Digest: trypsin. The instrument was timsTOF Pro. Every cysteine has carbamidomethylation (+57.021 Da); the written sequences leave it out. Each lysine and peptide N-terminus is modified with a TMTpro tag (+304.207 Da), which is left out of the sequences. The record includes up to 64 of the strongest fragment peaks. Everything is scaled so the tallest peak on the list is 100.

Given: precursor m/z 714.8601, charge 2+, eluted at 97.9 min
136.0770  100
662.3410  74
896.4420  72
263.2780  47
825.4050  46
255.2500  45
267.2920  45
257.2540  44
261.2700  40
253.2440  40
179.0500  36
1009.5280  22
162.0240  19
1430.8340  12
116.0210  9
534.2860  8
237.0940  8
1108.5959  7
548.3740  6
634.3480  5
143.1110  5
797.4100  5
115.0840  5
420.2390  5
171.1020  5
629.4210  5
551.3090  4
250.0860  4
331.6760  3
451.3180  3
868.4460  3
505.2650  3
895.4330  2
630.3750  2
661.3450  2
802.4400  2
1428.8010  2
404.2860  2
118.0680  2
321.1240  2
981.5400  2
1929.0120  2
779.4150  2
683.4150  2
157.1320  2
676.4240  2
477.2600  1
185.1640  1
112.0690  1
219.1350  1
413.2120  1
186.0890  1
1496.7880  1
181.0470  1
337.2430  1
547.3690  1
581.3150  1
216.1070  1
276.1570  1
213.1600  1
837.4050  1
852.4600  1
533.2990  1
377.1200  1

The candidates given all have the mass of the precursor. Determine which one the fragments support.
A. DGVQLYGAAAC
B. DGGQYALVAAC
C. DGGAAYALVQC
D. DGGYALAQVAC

B. A count of matched b and y ions gives 6 for A, 12 for B, 5 for C and 7 for D.

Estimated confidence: 0.99
Matched peaks:
mz,ion
179.0500,y1+
250.0860,y2+
321.1240,y3+
895.4330,y8+
420.2390,b1+
477.2600,b2+
534.2860,b3+
662.3410,b4+
825.4050,b5+
896.4420,b6+
1009.5280,b7+
1108.5959,b8+
634.3480,a4+
797.4100,a5+
868.4460,a6+
185.1640,internal LV-CO
186.0890,internal GQ
213.1600,internal LV
136.0770,imm. Y